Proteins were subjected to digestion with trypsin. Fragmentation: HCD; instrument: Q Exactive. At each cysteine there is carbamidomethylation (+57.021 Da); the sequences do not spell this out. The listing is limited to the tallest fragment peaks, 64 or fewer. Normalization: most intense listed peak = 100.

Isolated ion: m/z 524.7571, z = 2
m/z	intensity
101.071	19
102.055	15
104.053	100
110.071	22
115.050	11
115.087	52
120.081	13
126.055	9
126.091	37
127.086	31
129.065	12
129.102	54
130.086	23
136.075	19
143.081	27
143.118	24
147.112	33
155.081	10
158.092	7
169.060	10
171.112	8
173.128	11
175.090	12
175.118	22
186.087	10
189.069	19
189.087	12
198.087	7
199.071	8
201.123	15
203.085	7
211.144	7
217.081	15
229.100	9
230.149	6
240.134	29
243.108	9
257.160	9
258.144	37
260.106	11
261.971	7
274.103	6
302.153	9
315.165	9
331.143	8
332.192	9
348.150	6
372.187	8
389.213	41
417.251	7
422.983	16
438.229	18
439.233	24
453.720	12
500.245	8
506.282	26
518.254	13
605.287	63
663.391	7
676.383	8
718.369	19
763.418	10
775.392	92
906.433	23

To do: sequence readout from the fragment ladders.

The precursor, m/z 524.7571 with charge state 2+, has neutral mass 1047.500 Da.

Stepping through the y ions from the C-terminus, beginning from water plus a proton (19.018):
y1 147.112: +128.094 = K
y3 332.192: +185.080 = possibly A + N, or G + Q (order not shown)
y4 389.213: +57.021 = G
y5 518.254: +129.041 = E
y6 605.287: +87.033 = S
y7 718.369: +113.082 = L/I
y8 775.392: +57.023 = G
y9 906.433: +131.041 = M
Mass difference, last y ion to MH+: 142.07 = a mass that would fit A + A

b ladder, starting at 1.007 for a proton, read from the N-terminus:
b2 143.081: +142.074 = a mass that would fit A + A
b4 331.143: +188.062 = possibly G + M, or S + T (order not shown)

Result: <gap 142.074>MGLSEG<gap 185.080>K, incomplete where a mass is shown. Read L as L or I.

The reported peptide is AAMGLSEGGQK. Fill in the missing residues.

142.074 Da is AA, whose residues add up to 142.074.
185.080 Da is GQ, whose residues add up to 185.080.
Whole peptide: calculated 1047.502 Da, measured 1047.500.

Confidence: secure
Peak assignments: [(104.053, "Imm-M"), (775.392, "y8"), (605.287, "y6"), (129.102, "y1-H2O"), (115.087, "a2"), (389.213, "y4"), (258.144, "y2-NH3"), (147.112, "y1"), (143.081, "b2"), (143.118, "internal GL-CO"), (130.086, "y1-NH3"), (906.433, "y9"), (189.069, "internal MG"), (718.369, "y7"), (101.071, "Imm-Q"), (102.055, "Imm-E"), (201.123, "internal LS"), (217.081, "internal SE"), (518.254, "y5"), (453.720, "y9²⁺"), (175.090, "internal AM-CO"), (189.087, "internal SE-CO"), (260.106, "internal AMG"), (173.128, "internal LS-CO"), (115.050, "internal GG"), (186.087, "internal GQ"), (257.160, "y2-H2O"), (302.153, "internal MGL"), (332.192, "y3"), (315.165, "y3-NH3"), (243.108, "internal GGQ"), (331.143, "b4"), (199.071, "internal SE-H2O"), (372.187, "y4-NH3"), (500.245, "y5-H2O"), (171.112, "internal GL"), (203.085, "internal AM"), (158.092, "internal GQ-CO"), (274.103, "internal SEG")]